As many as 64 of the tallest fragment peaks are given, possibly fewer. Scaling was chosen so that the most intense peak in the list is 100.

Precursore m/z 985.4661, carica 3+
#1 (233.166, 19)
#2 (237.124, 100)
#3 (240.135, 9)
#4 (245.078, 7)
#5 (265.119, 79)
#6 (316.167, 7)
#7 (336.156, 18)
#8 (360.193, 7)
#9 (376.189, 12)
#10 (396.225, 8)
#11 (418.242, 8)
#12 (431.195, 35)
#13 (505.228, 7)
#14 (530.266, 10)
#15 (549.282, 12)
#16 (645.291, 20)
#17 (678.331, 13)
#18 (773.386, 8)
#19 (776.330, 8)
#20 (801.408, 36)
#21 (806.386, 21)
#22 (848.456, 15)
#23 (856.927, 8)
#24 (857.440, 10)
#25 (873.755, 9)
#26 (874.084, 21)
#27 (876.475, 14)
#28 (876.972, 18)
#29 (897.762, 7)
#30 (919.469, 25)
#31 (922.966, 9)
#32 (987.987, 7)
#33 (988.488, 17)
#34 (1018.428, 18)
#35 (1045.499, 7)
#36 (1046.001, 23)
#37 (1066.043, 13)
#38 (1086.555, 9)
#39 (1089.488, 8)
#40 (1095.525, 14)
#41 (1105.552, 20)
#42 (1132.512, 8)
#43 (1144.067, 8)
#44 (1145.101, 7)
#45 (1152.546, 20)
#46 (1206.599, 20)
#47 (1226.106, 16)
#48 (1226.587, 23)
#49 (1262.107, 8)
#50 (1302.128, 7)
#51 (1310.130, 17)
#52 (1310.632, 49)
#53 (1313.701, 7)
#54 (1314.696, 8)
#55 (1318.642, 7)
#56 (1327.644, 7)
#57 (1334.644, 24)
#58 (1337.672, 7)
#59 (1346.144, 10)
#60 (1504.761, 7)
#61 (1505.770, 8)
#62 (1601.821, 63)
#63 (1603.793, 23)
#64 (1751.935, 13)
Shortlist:
#1 TYAPAFDVDMNQPGIQTWLQEMKDR | 0.99
Calculated mass: 2953.3739 Da
Error: +0.9 ppm
Explained intensity: 65%
Cleavages seen: 15 of 24
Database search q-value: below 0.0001
Precursor neutral mass: 2953.376 Da
Labelled peaks: {"237.124": "a(2)", "265.119": "b(2)", "1601.821": "y(13)", "1310.632": "y(22)^2 isotope", "801.408": "y(13)^2", "431.195": "PAFD internal", "919.469": "y(7)", "1334.644": "y(10)", "806.386": "y(6)", "874.084": "y(22)^3 isotope", "1206.599": "y(9)", "645.291": "PAFDVD internal", "1105.552": "y(8)", "1152.546": "y(19)^2", "336.156": "b(3)", "1310.130": "y(22)^2", "988.488": "y(16)^2 isotope", "678.331": "y(5)", "549.282": "y(4)", "530.266": "PAFDV internal", "240.135": "APA internal", "873.755": "y(22)^3", "418.242": "y(3)", "396.225": "QPGI internal", "1505.770": "y(12) isotope", "856.927": "y(14)-NH3^2", "1045.499": "y(17)^2", "987.987": "y(16)^2", "1504.761": "y(12)", "316.167": "PAF internal"}

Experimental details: Sample origin: Staphylococcus aureus. Sample conditions: material: cytoplasmic proteins; method: label-free nanoLC-MS/MS. Digestion: trypsin.